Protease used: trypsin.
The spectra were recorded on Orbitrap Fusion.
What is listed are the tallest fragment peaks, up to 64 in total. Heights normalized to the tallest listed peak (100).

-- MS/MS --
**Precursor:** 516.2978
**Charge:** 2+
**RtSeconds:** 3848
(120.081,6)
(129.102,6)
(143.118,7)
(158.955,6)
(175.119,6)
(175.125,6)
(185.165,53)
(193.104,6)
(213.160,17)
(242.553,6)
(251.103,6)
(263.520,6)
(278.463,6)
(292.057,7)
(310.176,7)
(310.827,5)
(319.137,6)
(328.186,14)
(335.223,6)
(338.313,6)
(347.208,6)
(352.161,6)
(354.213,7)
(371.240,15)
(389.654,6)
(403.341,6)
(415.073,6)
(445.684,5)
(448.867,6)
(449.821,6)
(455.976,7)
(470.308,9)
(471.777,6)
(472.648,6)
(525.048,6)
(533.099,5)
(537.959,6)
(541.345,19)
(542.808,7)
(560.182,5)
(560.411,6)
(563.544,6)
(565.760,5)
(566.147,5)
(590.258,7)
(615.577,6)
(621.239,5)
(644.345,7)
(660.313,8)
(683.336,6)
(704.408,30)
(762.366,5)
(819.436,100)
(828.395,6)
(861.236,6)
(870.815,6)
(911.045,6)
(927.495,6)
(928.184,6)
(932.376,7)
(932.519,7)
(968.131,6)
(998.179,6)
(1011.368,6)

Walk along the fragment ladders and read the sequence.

At charge 2+, a precursor m/z of 516.2978 gives a neutral mass of 1030.581 Da.

Beginning at water plus a proton (19.018), read the y ions from the C-terminus:
y1 175.119: +156.101 = R
y3 371.240: +196.121 = perhaps P + V (order unknown)
y4 470.308: +99.068 = V
y5 541.345: +71.037 = A
y6 704.408: +163.063 = Y
y7 819.436: +115.028 = D
y8 932.519: +113.083 = L/I
Final y -> MH+: 99.07 = V

From a start of one proton (1.007), the b ions read from the N-terminal end:
b2 213.160: +212.153 = perhaps L/I + V (order unknown)
b3 328.186: +115.026 = D

These steps get as far as VLDYAV[gap 196.121]R, leaving the gaps open. L is written for L/I.

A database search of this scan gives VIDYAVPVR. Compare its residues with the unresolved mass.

196.121 = PV (calculated 196.121)
Its calculated mass is 1030.581 Da, and the precursor gives 1030.581.

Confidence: almost certain
Peaks accounted for:
175.119: y1
185.165: a2
213.160: b2
310.176: b3-H2O
328.186: b3
354.213: y3-NH3
371.240: y3
470.308: y4
541.345: y5
704.408: y6
819.436: y7
932.519: y8